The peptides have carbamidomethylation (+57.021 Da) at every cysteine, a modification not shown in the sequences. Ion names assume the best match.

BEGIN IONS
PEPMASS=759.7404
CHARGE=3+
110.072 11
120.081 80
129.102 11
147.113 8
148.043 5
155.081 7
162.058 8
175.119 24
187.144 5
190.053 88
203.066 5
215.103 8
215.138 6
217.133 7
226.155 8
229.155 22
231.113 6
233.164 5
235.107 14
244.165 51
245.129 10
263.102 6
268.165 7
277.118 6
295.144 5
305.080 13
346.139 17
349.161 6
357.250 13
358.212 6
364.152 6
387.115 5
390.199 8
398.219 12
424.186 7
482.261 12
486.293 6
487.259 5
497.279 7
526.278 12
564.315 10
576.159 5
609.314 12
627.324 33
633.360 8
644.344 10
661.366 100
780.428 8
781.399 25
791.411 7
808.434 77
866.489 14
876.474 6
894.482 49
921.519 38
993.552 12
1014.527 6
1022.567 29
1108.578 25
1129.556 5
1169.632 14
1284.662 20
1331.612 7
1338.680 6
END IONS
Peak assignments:
175.119: y1
564.315: y4
661.366: y5
808.434: y6
921.519: y7
1022.567: y8
1169.632: y9
1284.662: y10
876.474: y15^2+
398.219: b3
526.278: b5
627.324: b6
781.399: b8
894.482: b9
993.552: b10
497.279: b10^2+
1108.578: b11
644.344: y5-NH3
791.411: y6-NH3
609.314: b6-H2O
1338.680: b13-H2O
233.164: a2
866.489: a9
155.081: PG internal
187.144: TL-CO internal
215.103: VD internal
215.138: TL internal
217.133: FP-CO internal
235.107: DF-CO internal
245.129: FP internal
263.102: DF internal
268.165: PGL internal
346.139: DFT-H2O internal
358.212: LFP internal
364.152: DFT internal
390.199: FLE internal
482.261: PGLVD internal
110.072: H immonium
120.081: F immonium
Leading candidate: FLHGATPGLVDFTLFPFLER
ID confidence: secure, 99%
Runners-up: -
Precursor error: -0.0 ppm
Bonds covered: 13 of 19
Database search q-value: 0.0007
Protein: Glutathione S-transferase GST omega1 (SFRICE010915.2, A0A2H1WH63)
Location: 158-177
Observed mass: 2276.199 Da
Residues the ladder does not order: F1-H3, G4-A5, P7-G8, F17-E19

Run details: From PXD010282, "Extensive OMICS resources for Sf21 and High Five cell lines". Organisms in this study: Spodoptera frugiperda and Trichoplusia ni. Recorded for this sample: strain: Sf21; material: cells; extract: tryptic peptides, high pH reversed-phase prefractionated; method: MaxQuant Andromeda peak list, HCD FTMS. Peptides were produced with trypsin as the protease. These are deconvoluted peaks, so an ion of higher charge, the precursor included, can appear at its 1+ m/z.